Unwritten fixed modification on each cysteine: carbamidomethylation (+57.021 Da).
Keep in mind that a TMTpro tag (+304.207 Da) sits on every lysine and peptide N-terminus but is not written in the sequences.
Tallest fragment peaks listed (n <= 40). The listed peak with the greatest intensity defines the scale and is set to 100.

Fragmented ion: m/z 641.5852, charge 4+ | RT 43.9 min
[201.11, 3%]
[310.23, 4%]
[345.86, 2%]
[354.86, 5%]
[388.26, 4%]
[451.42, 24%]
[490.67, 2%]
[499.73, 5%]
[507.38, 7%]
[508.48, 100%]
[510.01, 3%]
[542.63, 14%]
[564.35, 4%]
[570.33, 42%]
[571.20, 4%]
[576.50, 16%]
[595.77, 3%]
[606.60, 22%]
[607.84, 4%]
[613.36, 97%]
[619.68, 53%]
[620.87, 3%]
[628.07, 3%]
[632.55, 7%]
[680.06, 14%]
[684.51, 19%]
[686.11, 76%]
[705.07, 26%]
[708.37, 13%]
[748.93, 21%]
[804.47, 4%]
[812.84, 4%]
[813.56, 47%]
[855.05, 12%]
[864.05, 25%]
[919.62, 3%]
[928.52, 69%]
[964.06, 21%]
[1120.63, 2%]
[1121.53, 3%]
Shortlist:
- KEDEQEEETEAEGK, confident
Formula: C89[13C]21H178N20[15N]6O42; Intensity explained: 46%; Bond coverage: 8 of 13; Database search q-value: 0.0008; Source protein: Sodium/potassium/calcium exchanger 1 (Slc24a1, Q91WD8); Protein's organism: Mus musculus; Residues whose order the peaks leave open: K1-E6
Peak labels:
451.42	y1
508.48	y2
708.37	y4
354.86	y4++
684.51	b6++
748.93	b7++
813.56	b8++
864.05	b9++
928.52	b10++
964.06	b11++
804.47	b8-H2O++
855.05	b9-H2O++
919.62	b10-H2O++

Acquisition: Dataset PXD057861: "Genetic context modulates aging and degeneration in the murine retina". Derived from Mus musculus. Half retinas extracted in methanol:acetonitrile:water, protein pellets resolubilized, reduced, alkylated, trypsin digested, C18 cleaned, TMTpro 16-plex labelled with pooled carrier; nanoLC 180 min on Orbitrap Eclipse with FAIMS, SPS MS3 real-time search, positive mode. The digestion used trypsin. MS/MS on Orbitrap Eclipse, fragmentation by CID. Fragment m/z values are accurate only to about 0.5.